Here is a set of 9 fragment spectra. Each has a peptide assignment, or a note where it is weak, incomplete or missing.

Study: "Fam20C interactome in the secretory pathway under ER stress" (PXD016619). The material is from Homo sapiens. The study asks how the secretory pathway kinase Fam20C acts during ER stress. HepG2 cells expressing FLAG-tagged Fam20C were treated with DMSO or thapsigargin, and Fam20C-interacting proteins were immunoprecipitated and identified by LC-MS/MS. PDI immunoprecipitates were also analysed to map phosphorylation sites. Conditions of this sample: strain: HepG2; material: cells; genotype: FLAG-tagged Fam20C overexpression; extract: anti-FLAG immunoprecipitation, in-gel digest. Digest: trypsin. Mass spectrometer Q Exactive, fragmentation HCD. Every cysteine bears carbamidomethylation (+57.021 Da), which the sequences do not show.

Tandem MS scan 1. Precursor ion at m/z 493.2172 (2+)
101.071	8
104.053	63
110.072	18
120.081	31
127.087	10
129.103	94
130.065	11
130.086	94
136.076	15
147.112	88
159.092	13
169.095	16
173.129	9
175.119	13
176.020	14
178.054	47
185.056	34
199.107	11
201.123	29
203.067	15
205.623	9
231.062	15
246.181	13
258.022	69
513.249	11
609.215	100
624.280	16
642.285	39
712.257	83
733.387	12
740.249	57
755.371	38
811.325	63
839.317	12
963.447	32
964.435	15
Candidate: DDIENMVK with a sodium ion in place of a proton (+21.982 Da) (unlocalised)
Confidence: high
Alternative assignments: none in contention
Observed mass: 984.420 Da
Ion assignments: 104.053 is imm(M), 129.103 is y1-H2O, 130.086 is y1-NH3, 147.112 is y1, 203.067 is a2, 231.062 is b2, 246.181 is y2, 609.215 is b5, 624.280 is y5-H2O, 642.285 is y5, 712.257 is a6, 740.249 is b6, 755.371 is y6, 811.325 is a7, 839.317 is b7

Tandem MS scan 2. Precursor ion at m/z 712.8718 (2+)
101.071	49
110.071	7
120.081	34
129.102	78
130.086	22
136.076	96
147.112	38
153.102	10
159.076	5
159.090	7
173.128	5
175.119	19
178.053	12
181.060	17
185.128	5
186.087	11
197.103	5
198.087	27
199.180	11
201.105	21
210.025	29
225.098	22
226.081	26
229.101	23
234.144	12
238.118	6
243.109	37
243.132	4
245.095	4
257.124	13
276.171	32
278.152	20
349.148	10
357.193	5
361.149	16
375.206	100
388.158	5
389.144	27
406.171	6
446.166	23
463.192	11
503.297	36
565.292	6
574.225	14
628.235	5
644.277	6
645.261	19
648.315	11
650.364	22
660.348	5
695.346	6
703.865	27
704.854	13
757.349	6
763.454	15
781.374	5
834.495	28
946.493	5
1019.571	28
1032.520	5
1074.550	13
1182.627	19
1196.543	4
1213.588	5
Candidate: QNYGQALFKPMK
Confidence: very high
Alternative assignments: none in contention
Chemical formula: C65H101N17O17S; Cleavages seen: 10 of 11; Observed mass: 1423.729 Da
Ion assignments: 101.071 is a1, 120.081 is imm(F), 129.102 is y1-H2O, 130.086 is y1-NH3, 136.076 is imm(Y), 147.112 is y1, 185.128 is int AL, 186.087 is int GQ, 201.105 is int PM-CO, 225.098 is b2-H2O, 226.081 is b2-NH3, 229.101 is int PM, 243.109 is b2, 257.124 is int GQA, 276.171 is int FK, 278.152 is y2, 349.148 is int YGQ, 357.193 is y3-H2O, 375.206 is y3, 388.158 is b3-H2O, 389.144 is b3-NH3, 406.171 is b3, 446.166 is b4-NH3, 463.192 is b4, 503.297 is y4, 565.292 is b10-H2O++, 574.225 is b5-NH3, 644.277 is b6-H2O, 645.261 is b6-NH3, 650.364 is y5, 703.865 is p-H2O++, 757.349 is b7-H2O, 763.454 is y6, 834.495 is y7, 1019.571 is y9, 1032.520 is b9-H2O, 1182.627 is y10

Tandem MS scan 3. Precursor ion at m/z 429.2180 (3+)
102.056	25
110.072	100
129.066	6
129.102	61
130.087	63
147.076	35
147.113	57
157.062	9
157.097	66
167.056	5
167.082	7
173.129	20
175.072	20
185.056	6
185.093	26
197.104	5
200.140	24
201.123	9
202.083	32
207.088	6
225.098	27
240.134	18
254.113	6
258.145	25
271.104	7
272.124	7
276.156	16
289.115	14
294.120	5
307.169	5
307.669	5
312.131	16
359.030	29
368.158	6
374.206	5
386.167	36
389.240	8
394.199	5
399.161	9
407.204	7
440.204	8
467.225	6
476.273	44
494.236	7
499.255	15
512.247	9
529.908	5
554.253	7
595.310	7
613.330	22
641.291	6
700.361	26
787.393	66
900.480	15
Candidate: PSSNLSSHSLEK
Confidence: very high
Alternative assignments: none in contention
Chemical formula: C53H88N16O21; Cleavages seen: 10 of 11; Observed mass: 1284.632 Da
Ion assignments: 102.056 is imm(E), 110.072 is imm(H), 129.102 is y1-H2O, 130.087 is y1-NH3, 147.076 is int SS-CO, 147.113 is y1, 157.062 is int SS-H2O, 157.097 is a2, 167.082 is b2-H2O, 173.129 is int LS-CO, 175.072 is int SS, 185.093 is b2, 197.104 is int SH-CO, 201.123 is int LS, 202.083 is int SN, 207.088 is int SH-H2O, 225.098 is int SH, 254.113 is b3-H2O, 258.145 is y2-H2O, 271.104 is int SSN-H2O, 272.124 is b3, 276.156 is y2, 289.115 is int SSN, 294.120 is int SSH-H2O, 307.169 is y5++, 312.131 is int SSH, 368.158 is b4-H2O, 386.167 is b4, 389.240 is y3, 394.199 is y7++, 399.161 is int SSHS, 440.204 is b9-H2O++, 467.225 is int HSLE, 476.273 is y4, 499.255 is b5, 613.330 is y5, 700.361 is y6, 787.393 is y7, 900.480 is y8

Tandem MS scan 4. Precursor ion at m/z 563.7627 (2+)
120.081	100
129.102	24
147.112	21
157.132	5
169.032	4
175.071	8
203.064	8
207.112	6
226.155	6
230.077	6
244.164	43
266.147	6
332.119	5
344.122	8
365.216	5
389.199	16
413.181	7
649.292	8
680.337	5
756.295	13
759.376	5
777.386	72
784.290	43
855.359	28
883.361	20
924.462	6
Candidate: DSFPWEVPK + a sodium ion in place of a proton (+21.982 Da) (site open)
Confidence: high
Alternative assignments: none in contention
Observed mass: 1125.511 Da
Ion assignments: 120.081 is imm(F), 129.102 is y1-H2O, 147.112 is y1, 175.071 is a2, 203.064 is b2, 226.155 is y2-H2O, 244.164 is y2, 332.119 is b3-H2O, 389.199 is y6++, 680.337 is y5, 756.295 is a6, 759.376 is y6-H2O, 777.386 is y6, 784.290 is b6, 855.359 is a7, 883.361 is b7, 924.462 is y7

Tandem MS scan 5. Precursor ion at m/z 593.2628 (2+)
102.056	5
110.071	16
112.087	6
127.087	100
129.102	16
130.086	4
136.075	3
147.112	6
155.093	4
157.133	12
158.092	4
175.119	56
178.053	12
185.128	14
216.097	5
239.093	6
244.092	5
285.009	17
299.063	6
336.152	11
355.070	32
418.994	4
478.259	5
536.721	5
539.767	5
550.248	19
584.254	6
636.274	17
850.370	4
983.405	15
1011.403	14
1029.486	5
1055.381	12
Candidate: IAEVDCTAER with a sodium ion in place of a proton (+21.982 Da); the site is not settled
Confidence: high
Alternative assignments: none in contention
Observed mass: 1184.511 Da
Ion assignments: 102.056 is imm(E), 112.087 is imm(R-NH3), 157.133 is a2, 158.092 is y1-NH3, 175.119 is y1, 185.128 is b2, 336.152 is b3, 536.721 is y9++, 550.248 is b5, 584.254 is p-H2O++, 636.274 is y5, 850.370 is y7, 983.405 is a9, 1011.403 is b9

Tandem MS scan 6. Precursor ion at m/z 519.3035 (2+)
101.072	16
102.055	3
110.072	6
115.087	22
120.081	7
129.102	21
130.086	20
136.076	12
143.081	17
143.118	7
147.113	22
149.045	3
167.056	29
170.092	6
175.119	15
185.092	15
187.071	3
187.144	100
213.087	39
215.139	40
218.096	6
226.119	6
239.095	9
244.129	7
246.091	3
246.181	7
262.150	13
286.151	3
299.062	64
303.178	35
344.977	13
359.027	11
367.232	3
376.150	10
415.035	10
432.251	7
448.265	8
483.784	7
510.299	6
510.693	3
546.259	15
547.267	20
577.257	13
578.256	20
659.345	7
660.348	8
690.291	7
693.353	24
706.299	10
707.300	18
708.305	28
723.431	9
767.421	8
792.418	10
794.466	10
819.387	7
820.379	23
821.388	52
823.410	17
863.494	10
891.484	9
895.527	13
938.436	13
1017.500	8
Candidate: AATALKDVVK + a sodium ion in place of a proton (+21.982 Da) (site open)
Confidence: high
Alternative assignments: none in contention
Observed mass: 1036.592 Da
Ion assignments: 115.087 is a2, 129.102 is y1-H2O, 130.086 is y1-NH3, 143.081 is b2, 147.113 is y1, 226.119 is b3-H2O, 244.129 is b3, 246.181 is y2, 448.265 is y8++, 483.784 is y9++, 510.299 is p-H2O++, 693.353 is b7, 723.431 is y6, 792.418 is b8, 794.466 is y7, 863.494 is a9, 891.484 is b9, 895.527 is y8

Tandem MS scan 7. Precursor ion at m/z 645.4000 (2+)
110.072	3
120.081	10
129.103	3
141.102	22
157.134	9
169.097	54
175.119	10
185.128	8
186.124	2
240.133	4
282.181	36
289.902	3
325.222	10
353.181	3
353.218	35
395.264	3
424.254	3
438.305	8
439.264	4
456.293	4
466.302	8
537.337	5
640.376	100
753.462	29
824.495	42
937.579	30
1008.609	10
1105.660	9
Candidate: LAPALALP[Oxidation]APALR
Confidence: moderate
Alternative assignments: none in contention
Observed mass: 1288.785 Da
Ion assignments: 141.102 is int AP-CO, 157.134 is a2, 169.097 is int AP, 175.119 is y1, 185.128 is b2, 240.133 is int APA, 282.181 is b3, 325.222 is a4, 353.181 is int P[Oxidation]APA, 353.218 is b4, 438.305 is a5, 439.264 is y4-NH3, 456.293 is y4, 466.302 is b5, 537.337 is b6, 640.376 is y6, 753.462 is y7, 824.495 is y8, 937.579 is y9, 1008.609 is y10, 1105.660 is y11

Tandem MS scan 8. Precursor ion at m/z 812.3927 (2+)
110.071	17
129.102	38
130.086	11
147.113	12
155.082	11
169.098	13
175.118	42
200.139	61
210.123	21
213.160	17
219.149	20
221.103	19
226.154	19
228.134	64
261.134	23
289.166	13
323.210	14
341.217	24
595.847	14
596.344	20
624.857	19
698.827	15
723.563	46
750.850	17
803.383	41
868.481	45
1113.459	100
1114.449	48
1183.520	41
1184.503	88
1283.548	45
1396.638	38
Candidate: QVLVAPGNAGTACSEK plus a sodium ion in place of a proton (+21.982 Da), site not determined
Confidence: low
Alternative assignments: none in contention
Observed mass: 1622.771 Da
Ion assignments: 129.102 is y1-H2O, 130.086 is y1-NH3, 147.113 is y1, 155.082 is int PG, 169.098 is int AP, 200.139 is a2, 210.123 is b2-H2O, 213.160 is int VL, 228.134 is b2, 323.210 is b3-H2O, 341.217 is b3, 698.827 is y14++, 803.383 is p-H2O++, 1113.459 is y11, 1184.503 is y12, 1283.548 is y13, 1396.638 is y14

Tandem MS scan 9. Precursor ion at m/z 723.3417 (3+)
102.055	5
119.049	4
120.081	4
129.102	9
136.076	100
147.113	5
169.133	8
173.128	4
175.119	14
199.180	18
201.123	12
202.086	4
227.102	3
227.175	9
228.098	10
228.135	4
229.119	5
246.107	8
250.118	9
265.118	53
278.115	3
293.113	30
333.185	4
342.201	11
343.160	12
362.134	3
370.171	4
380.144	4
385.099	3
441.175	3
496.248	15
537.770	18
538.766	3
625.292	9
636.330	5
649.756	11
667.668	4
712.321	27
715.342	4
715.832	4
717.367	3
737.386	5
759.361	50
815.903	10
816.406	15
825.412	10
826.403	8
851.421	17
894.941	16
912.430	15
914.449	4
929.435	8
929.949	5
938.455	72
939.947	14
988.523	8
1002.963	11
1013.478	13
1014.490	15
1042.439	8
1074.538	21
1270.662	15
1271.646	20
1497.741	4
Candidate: unknown
Observed mass: 2167.003 Da